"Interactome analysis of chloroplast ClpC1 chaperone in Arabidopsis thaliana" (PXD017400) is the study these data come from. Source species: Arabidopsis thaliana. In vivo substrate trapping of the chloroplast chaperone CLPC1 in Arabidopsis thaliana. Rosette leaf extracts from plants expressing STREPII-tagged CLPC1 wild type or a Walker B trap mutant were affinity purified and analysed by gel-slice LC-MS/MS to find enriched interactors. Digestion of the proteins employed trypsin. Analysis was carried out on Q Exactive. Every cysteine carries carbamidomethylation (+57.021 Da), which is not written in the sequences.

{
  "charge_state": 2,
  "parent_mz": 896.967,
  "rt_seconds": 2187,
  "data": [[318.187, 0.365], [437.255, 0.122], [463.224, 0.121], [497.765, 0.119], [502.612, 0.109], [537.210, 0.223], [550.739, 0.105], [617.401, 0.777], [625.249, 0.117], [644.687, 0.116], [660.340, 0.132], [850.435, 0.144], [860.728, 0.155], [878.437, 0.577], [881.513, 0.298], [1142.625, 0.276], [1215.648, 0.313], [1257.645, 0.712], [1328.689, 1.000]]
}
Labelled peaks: 617.40 is y5+ | 881.51 is y7+ | 1142.63 is y9+ | 1257.65 is y10+ | 1328.69 is y11+
Putative IDs:
* FGLFADNFTYPFLLK: strong, 90%
Modifications: none
Molecular formula: C91H125N17O21
Theoretical neutral mass: 1791.9236 Da
Share of listed intensity explained: 53%
Precursor neutral mass: 1791.919 Da
Order not fixed by the main ion series: F1-F4, N7-F8, T9-Y10, P11-K15